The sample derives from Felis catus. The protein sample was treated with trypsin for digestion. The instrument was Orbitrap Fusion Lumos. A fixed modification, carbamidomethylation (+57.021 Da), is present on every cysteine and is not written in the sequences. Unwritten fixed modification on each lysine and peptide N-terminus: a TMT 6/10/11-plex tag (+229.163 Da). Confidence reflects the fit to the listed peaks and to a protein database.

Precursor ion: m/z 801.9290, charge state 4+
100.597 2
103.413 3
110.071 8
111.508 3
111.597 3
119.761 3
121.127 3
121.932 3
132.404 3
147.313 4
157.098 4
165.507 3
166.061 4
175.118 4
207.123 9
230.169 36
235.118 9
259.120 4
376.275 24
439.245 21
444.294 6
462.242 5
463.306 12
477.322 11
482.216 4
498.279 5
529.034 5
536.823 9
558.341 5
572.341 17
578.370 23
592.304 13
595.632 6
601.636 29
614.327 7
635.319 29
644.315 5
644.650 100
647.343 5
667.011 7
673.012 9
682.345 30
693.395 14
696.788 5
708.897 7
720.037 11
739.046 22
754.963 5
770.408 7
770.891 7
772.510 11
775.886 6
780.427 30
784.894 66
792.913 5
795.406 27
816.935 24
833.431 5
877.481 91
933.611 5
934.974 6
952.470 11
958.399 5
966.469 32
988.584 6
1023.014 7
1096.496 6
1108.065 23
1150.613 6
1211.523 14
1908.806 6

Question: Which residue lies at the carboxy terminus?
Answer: Lysine, written K.

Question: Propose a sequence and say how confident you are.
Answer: YTSVDGEDDKPHEILGIPSDTTK
Match probability: 0.99
Next best: none found

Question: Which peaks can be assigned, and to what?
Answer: 110.071: imm(H), 207.123: PH-CO internal, 230.169: cleaved tag, 235.118: PH internal, 376.275: y1, 439.245: y6++, 477.322: y2, 578.370: y3, 601.636: b12+++, 644.650: b13+++, 682.345: b14+++, 693.395: y4, 720.037: b15+++, 739.046: b16+++, 775.886: b10-H2O++, 780.427: y5, 784.894: b10++, 795.406: b5, 877.481: y6, 966.469: b13++, 988.584: y14-H2O++, 1023.014: b14++, 1096.496: b8, 1108.065: b16++, 1211.523: b9

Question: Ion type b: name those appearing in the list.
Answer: b5, b8, b9, b10, b12, b13, b14, b15 and b16.

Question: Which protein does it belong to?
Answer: protein-tyrosine-phosphatase (PTPRD, A0ABI7XF39), residues 649 to 671.

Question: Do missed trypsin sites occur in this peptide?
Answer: None were missed.